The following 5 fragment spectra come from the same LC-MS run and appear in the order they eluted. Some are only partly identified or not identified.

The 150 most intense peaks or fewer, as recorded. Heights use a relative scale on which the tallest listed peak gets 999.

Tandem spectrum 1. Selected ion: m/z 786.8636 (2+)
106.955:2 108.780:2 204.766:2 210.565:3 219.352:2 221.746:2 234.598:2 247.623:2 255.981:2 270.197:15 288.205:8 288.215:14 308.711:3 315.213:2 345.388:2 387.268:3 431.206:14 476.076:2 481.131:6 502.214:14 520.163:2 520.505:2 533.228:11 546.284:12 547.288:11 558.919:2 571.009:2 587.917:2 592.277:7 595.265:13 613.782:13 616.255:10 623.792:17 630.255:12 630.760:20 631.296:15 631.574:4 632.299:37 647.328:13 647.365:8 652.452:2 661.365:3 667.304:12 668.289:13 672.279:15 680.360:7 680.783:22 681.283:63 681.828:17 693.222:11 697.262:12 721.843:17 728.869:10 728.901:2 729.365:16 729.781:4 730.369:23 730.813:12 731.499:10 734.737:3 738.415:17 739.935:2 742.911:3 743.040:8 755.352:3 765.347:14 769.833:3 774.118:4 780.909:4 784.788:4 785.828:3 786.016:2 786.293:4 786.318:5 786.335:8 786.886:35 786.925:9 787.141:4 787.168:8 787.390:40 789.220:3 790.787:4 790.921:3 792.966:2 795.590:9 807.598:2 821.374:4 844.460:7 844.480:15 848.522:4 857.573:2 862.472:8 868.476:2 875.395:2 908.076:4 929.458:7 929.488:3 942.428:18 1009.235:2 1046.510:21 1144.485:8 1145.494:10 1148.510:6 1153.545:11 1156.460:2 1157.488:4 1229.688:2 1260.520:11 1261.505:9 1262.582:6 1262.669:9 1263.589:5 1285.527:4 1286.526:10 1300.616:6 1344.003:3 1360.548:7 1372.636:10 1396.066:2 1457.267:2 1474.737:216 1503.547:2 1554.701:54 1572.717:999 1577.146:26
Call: IVTDSDS(+79.97)KTEELR
Probability: 85%
Other possibilities: IVTDSDSKT(+79.97)EELR (5%)
The doubt is over which residue is modified.
Labelled peaks, taking the likeliest candidate: y2 288.205; y4 546.284; y10(2+) 630.255; b6 631.296; y5 647.328; y11-NH3(2+) 672.279; y11(2+) 680.783; y7-H3PO4 844.460; b9-H3PO4 929.458; y7 942.428; y9-H3PO4 1046.510; y9 1144.485; y9 M+1 1145.494; b10 1156.460; y11-H3PO4 1262.582; y11-H3PO4 M+1 1263.589; b11 1285.527; b12-H3PO4 1300.616; y11 1360.548; parent 1572.717

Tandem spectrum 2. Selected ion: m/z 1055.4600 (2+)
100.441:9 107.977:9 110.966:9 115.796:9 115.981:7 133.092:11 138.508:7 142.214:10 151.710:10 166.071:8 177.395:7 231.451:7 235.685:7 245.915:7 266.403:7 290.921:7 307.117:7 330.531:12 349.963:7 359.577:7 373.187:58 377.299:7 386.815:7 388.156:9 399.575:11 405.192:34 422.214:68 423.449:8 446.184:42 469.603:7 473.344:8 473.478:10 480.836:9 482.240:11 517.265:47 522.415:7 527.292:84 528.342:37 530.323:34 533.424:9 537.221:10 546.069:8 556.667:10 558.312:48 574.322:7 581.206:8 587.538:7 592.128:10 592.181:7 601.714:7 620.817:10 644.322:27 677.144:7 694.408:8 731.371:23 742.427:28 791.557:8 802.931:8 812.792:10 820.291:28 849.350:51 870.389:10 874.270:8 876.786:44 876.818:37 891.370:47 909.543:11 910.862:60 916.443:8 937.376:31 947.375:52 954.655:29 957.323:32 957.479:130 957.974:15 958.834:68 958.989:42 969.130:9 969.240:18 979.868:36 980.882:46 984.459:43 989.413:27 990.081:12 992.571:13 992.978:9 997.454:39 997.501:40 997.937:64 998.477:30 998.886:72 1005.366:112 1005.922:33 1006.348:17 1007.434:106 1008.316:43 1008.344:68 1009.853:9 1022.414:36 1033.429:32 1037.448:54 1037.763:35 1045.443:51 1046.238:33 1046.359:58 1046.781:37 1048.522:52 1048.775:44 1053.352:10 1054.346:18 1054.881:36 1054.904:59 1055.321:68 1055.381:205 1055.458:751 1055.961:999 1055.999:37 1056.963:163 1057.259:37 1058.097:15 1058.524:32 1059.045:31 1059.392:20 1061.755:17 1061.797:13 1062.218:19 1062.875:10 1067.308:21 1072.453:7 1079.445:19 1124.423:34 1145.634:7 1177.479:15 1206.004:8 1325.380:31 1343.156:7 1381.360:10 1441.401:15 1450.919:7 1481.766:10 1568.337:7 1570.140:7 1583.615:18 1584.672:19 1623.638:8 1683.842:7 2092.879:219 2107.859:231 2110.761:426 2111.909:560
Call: ASVASEVS(+79.97)TTSS(+79.97)TSKPPTGR
Probability: 10%
Other possibilities: ASVASEVS(+79.97)TTSST(+79.97)SKPPTGR (5%); ASVASEVS(+79.97)TTS(+79.97)STSKPPTGR (5%); ASVASEVSTTS(+79.97)S(+79.97)TSKPPTGR (5%)
The doubt is over which residue is modified.
Labelled peaks, taking the likeliest candidate: y5 527.292; b7 644.322; y7 742.427; y16(2+) 891.370; parent(2+) 1055.458; parent(2+) M+1 1055.961; b15 1583.615

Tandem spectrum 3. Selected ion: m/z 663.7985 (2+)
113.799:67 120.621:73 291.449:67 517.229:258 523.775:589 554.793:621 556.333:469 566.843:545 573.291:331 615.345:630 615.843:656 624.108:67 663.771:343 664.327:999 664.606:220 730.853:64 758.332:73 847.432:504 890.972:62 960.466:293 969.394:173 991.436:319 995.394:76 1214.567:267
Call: GTSPSSSS(+79.97)RPQR
Probability: 25%
Other possibilities: GTSPS(+79.97)SSSRPQR (10%); GTSPSS(+79.97)SSRPQR (10%); GTSPSSS(+79.97)SRPQR (5%)
The doubt is over which residue is modified.
Labelled peaks, taking the likeliest candidate: b6 517.229; y4 556.333

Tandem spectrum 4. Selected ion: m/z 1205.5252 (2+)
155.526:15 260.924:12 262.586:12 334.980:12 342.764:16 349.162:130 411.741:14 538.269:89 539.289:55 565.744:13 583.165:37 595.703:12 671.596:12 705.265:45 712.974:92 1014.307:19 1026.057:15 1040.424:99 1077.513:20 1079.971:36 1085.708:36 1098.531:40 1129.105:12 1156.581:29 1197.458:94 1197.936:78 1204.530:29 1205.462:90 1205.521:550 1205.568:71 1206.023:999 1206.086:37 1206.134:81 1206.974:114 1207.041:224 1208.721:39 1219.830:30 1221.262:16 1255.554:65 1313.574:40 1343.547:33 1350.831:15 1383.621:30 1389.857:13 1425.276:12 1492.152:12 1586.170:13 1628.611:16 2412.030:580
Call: VYFQS(+79.97)PPGAAGEGPGGADDEGPVR
Probability: 50%
Other possibilities: VY(+79.97)FQSPPGAAGEGPGGADDEGPVR (10%)
The doubt is over which residue is modified.
Labelled peaks, taking the likeliest candidate: b4 538.269; y5-H2O 539.289; b5 705.265; parent(2+) 1205.521; parent(2+) M+1 1206.023; y13 1255.554; y15 1383.621

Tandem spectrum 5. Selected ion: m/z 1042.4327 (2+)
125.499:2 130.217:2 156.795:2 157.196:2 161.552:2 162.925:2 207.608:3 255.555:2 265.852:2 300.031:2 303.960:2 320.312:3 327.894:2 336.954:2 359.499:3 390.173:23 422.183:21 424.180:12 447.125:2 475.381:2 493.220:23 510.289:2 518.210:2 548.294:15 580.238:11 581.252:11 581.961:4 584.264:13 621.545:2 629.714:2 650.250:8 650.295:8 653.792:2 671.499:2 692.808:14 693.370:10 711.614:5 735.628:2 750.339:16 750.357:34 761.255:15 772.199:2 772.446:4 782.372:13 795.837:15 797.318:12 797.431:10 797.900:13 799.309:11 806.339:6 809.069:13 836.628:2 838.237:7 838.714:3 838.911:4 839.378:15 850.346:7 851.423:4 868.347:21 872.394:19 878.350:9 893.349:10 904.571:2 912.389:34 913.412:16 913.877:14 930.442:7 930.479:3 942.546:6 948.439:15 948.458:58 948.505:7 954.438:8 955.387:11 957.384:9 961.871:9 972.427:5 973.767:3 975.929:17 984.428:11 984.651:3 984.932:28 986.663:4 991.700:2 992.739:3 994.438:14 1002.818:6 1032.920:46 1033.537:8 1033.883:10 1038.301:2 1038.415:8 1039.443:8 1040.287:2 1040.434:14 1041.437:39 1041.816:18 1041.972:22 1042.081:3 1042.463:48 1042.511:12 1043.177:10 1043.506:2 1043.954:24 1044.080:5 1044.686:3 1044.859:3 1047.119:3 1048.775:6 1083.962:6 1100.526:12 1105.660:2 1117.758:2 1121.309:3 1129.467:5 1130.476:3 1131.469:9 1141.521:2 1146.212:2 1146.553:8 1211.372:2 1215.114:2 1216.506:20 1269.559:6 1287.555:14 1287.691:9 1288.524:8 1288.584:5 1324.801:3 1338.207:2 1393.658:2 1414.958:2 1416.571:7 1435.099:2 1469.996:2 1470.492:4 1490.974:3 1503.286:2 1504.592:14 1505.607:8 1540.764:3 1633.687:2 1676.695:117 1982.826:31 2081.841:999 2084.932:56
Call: EMFPYEAST(+79.97)PTGISASC(+57.02)R
Probability: 95%
Labelled peaks: y3 422.183; y4 493.220; y7 750.357; b6 797.318; b7-H2O 850.346; b7 868.347; y16(2+) 912.389; y9-H2O 930.442; y9 948.458; b8 955.387; b9-H3PO4 1038.415; y10 1129.467; y10 M+1 1130.476; y11 1216.506; y12 1287.555; y13 1416.571; b13 1504.592; b13 M+1 1505.607; y15 1676.695

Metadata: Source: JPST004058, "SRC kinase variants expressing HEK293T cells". The sample comes from Homo sapiens. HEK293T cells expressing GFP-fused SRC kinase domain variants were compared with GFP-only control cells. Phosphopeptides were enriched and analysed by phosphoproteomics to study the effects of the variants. Experimental condition: strain: HEK293T; material: cell lysate; extract: TiO2 phosphopeptide enrichment; genotype: GFP only (control). Proteolytic enzyme: trypsin.